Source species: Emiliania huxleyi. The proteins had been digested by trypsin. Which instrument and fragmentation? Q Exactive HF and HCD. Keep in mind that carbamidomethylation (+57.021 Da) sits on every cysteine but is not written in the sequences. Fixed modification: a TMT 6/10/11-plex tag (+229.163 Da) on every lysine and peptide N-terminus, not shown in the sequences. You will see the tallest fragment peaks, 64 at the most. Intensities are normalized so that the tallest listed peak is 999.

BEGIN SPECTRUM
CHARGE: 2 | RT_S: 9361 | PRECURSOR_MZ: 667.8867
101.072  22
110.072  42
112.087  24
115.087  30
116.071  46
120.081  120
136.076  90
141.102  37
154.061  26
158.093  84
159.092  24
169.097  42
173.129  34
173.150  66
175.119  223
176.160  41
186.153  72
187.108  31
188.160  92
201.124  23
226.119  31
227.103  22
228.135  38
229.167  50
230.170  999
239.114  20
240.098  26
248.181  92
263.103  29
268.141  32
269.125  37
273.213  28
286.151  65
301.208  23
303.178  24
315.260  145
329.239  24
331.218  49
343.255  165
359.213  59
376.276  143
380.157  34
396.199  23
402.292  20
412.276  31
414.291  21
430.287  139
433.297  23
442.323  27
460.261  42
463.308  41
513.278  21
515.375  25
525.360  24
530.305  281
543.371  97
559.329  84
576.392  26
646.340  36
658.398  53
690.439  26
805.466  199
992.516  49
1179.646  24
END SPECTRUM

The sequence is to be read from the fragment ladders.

The neutral mass is 1333.759 Da for the 2+ precursor at m/z 667.8867.

y ladder, starting at 19.018 for water plus a proton, read from the C-terminus:
y1 175.119: +156.101 = R
y2 303.178: +128.059 = Q
y4 530.305: +227.127 = possibly A + R, or L/I + N, or Q + V
y? 992.516: +462.211 = unidentified residues
Taking the last y ion from MH+ leaves 342.25 = L/I with the terminal +229.16

b ions read from the N-terminal end; the starting point is a proton (1.007):
b1 343.255: +342.248 = L/I with the terminal +229.16
b2 430.287: +87.032 = S
b3 543.371: +113.084 = L/I
b4 690.439: +147.068 = F
b5 805.466: +115.027 = D

Combined: LSLFD{227.127}QR. These steps give only the mass of each gap. L is written for L/I.

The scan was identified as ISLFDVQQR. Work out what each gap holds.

227.127 = VQ (calculated 227.127)
Its calculated mass is 1333.756 Da, and the precursor gives 1333.759.

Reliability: 0.99
Explained peaks: 175.119 y1 +R | 303.178 y2 +Q | 530.305 y4 +VQ | 992.516 y8 | 343.255 b1 +I | 430.287 b2 +S | 543.371 b3 +L | 690.439 b4 +F | 805.466 b5 +D | 158.093 y1-NH3 | 286.151 y2-NH3 | 513.278 y4-NH3 | 412.276 b2-H2O | 525.360 b3-H2O | 315.260 a1 | 402.292 a2 | 515.375 a3 | 101.072 imm. Q | 112.087 imm. R-NH3 | 120.081 imm. F | 230.170 whole tag